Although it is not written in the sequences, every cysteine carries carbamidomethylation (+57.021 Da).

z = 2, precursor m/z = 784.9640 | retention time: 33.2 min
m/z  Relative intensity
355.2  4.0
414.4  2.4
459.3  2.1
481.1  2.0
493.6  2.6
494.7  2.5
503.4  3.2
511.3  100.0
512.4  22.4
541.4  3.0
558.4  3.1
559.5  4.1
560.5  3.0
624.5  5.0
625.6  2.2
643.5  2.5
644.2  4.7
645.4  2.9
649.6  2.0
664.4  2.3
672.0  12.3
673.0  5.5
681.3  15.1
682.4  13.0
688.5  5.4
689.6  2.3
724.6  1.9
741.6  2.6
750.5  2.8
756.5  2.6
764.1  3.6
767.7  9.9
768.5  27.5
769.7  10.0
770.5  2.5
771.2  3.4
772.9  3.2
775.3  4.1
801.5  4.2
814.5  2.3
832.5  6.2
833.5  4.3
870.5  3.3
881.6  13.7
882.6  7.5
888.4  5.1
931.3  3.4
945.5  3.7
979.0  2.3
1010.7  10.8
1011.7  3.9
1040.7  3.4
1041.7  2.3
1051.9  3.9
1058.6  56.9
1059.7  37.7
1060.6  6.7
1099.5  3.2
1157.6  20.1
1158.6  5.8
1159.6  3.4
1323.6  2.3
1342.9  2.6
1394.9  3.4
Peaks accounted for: {"414.4": "y4", "511.3": "y5", "624.5": "y6", "681.3": "y7", "768.5": "y8", "881.6": "y9", "1010.7": "y10", "1157.6": "y11", "643.5": "y12^2+", "1342.9": "y13", "672.0": "y13^2+", "559.5": "b5", "688.5": "b6", "801.5": "b7", "888.4": "b8", "945.5": "b9", "1058.6": "b10", "1394.9": "b14", "664.4": "y7-NH3", "750.5": "y8-H2O", "541.4": "b5-H2O", "870.5": "b8-H2O", "1040.7": "b10-H2O", "512.4": "y5 M+1", "625.6": "y6 M+1", "689.6": "b6 M+1", "769.7": "y8 M+1", "882.6": "y9 M+1", "1011.7": "y10 M+1", "1059.7": "b10 M+1", "1158.6": "y11 M+1"}
Match: LLGKFELSGIPPAAR (prob. 99%)
Calculated mass: 1567.9086 Da; Mass error: +3.1 ppm; Intensity explained: 76%; Protein: Glucose-regulated protein 78, putative (Tb11.02.5450, Q384Q5); Protein positions: 481-495; Taxon: Trypanosoma brucei; Observed mass: 1567.913 Da

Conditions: Sample species: Trypanosoma brucei. The study examines whether the Trypanosoma brucei zinc-finger protein UMSBP2 acts as a chromatin remodeler. Proteins binding UMSBP2 were captured from cell lysate on an affinity column carrying UMSBP2, eluted with high salt, separated by SDS-PAGE, and gel bands were identified by LC-MS/MS. Cell lysate passed over TbUMSBP2 affinity column; high-salt eluates separated by SDS-PAGE, bands excised and trypsin-digested; peptides analysed by LC-MS/MS on LTQ Orbitrap. Recorded for this sample: material: cell lysate; treatment: affinity pull-down with TbUMSBP2 bait; extract: high-salt eluate, SDS-PAGE gel band, tryptic digest. Proteolysis: trypsin. The instrument in this experiment was LTQ Orbitrap; ions were fragmented by CID. Fragments were measured at unit resolution, so match them within 0.5 m/z.